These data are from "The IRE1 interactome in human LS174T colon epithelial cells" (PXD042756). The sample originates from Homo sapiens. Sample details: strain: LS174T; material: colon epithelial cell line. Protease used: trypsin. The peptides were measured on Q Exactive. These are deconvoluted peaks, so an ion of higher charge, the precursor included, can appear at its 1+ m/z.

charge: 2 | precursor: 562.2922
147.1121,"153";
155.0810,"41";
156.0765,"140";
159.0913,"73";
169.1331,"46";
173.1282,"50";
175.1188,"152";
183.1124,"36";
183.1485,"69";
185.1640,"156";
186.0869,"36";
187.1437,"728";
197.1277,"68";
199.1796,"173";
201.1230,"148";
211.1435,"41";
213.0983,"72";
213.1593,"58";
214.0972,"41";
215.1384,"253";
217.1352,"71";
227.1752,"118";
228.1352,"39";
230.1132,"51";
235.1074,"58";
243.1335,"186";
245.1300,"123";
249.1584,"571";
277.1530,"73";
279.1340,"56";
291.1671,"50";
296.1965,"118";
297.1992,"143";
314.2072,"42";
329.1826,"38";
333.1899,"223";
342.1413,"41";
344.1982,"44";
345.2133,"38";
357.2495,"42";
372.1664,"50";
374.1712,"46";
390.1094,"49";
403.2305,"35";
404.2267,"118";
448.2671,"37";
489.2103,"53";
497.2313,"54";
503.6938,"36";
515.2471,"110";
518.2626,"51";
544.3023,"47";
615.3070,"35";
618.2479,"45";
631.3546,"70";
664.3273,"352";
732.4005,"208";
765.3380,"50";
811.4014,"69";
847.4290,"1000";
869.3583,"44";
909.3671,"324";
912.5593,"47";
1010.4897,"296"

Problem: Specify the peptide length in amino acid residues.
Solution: Residue count: 9.

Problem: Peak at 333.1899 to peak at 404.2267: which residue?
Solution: The spacing of 71.0368 matches alanine (A), whose residue mass is 71.0371.

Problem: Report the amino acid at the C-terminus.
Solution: That is lysine (K).

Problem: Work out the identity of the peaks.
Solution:
| m/z | ion |
|---|---|
| 147.1121 | y1 +K |
| 333.1899 | y2 +W |
| 404.2267 | y3 +A |
| 631.3546 | y5 +LN |
| 732.4005 | y6 +T |
| 847.4290 | y7 +D |
| 1010.4897 | y8 +Y |
| 277.1530 | b2 +LY |
| 497.2313 | y8-17^2+ |
| 374.1712 | b3-18 |
| 249.1584 | a2 |
| 329.1826 | internal TLN |
| 372.1664 | internal NAW |
| 159.0913 | Imm-W |

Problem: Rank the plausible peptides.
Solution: LYDTLNAWK
P(correct): 0.99

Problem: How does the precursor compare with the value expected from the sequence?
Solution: Error -1.0 ppm vs. calculated m/z 562.2928.

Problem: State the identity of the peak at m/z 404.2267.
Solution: The identity of the m/z 404.2267 peak is y3: the last 3 residues (AWK), charge 1+.

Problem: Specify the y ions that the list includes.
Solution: y1, y2, y3, y5, y6, y7 and y8.

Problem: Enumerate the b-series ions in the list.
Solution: b2.